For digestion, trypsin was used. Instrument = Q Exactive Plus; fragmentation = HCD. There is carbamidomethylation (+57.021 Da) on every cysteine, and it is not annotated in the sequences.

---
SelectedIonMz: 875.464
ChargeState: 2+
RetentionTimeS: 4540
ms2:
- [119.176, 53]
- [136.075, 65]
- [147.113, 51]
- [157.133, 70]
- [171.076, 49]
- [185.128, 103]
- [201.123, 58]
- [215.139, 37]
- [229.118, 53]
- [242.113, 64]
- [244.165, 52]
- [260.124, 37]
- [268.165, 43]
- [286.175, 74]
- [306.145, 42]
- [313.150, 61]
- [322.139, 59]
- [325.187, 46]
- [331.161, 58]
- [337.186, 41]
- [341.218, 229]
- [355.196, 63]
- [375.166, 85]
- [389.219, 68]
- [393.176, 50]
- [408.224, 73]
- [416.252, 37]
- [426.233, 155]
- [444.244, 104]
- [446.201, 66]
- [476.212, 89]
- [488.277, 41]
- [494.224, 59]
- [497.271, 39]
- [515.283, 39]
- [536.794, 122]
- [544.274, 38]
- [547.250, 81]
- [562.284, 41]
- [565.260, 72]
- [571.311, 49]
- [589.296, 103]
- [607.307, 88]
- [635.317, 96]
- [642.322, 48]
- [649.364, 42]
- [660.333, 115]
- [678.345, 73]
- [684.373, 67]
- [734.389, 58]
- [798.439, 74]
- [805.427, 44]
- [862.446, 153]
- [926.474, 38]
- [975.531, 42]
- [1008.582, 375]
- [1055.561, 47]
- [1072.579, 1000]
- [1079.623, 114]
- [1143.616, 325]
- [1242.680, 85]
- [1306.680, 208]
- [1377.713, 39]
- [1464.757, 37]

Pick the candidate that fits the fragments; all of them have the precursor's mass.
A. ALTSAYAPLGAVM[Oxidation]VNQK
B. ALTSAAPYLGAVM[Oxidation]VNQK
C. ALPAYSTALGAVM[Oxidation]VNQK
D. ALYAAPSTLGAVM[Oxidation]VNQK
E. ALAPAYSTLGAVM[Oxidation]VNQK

(A)

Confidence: 99%
Fragment matches: {"136.075": "imm. Y", "147.113": "y1", "157.133": "a2", "185.128": "b2", "215.139": "int. LT", "242.113": "int. TSA-H2O", "260.124": "int. TSA", "268.165": "b3-H2O", "286.175": "b3", "306.145": "int. AYA", "322.139": "int. SAY", "341.218": "int. LGAV", "355.196": "b4-H2O", "393.176": "int. SAYA", "416.252": "a5", "426.233": "b5-H2O", "444.244": "b5", "488.277": "y4", "536.794": "y10++", "589.296": "b6-H2O", "607.307": "b6", "635.317": "y5", "660.333": "b7-H2O", "678.345": "b7", "734.389": "y6", "805.427": "y7", "862.446": "y8", "975.531": "y9", "1008.582": "y10-CH4SO", "1055.561": "y10-NH3", "1072.579": "y10", "1079.623": "y11-CH4SO", "1143.616": "y11", "1242.680": "y12-CH4SO", "1306.680": "y12", "1377.713": "y13", "1464.757": "y14"}